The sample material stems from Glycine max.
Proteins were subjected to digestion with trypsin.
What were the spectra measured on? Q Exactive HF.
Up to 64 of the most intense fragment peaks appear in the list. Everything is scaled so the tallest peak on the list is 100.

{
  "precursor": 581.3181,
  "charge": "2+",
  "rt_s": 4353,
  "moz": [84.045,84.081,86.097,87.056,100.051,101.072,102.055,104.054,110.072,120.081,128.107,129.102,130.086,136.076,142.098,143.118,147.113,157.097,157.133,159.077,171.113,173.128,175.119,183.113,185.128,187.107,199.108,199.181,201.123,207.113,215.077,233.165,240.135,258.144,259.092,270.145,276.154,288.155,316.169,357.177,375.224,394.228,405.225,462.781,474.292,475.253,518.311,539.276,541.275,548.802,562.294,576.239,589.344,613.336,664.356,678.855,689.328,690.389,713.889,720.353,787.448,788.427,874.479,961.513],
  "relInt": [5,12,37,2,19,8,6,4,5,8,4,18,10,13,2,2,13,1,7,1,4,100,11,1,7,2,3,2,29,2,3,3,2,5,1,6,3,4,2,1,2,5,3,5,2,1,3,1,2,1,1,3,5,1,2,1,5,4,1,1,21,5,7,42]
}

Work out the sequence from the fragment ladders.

For the precursor at m/z 581.3181 in charge state 2+, the neutral mass is 1160.622 Da.

Stepping through the y ions from the C-terminus, beginning from water plus a proton (19.018):
y1 175.119: +156.101 = R
y3 405.225: +230.106 = a gap that may be E + T, or M + V (this step gives no order)
y4 518.311: +113.086 = L/I
y5 589.344: +71.033 = A
y6 690.389: +101.045 = T
y7 787.448: +97.059 = P
y8 874.479: +87.031 = S
y9 961.513: +87.034 = S
Last y ion to whole peptide (MH+): 200.12 = a gap that may be L/I + S, or T + V (this step gives no order)

b-ion ladder, read starting at the N-terminus, from a single proton (1.007):
b2 201.123: +200.116 = a gap that may be L/I + S, or T + V (this step gives no order)
b3 288.155: +87.032 = S

Reading, N- to C-terminus: [gap 200.116]SSPTAL[gap 230.106]R (unresolved stretches are given as masses). I and L are not distinguished.

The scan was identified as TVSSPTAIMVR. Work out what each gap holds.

The gap of 200.116 is TV, calculated 200.116.
The gap of 230.106 is MV, calculated 230.109.
Total: 1160.622 Da calculated, 1160.622 Da from the precursor.

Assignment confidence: 99%
Matched peaks:
86.10: Imm-L/I
104.05: Imm-M
157.13: int(AI-CO)
171.11: int(PT-CO)
173.13: a2
175.12: y1
183.11: b2-H2O
185.13: int(AI)
187.11: int(VS)
199.11: int(PT)
201.12: b2
270.15: b3-H2O
288.16: b3
316.17: int(AIM)
357.18: b4-H2O
394.23: y7++
405.23: y3
518.31: y4
589.34: y5
613.34: int(PTAIMV)
690.39: y6
787.45: y7
874.48: y8
961.51: y9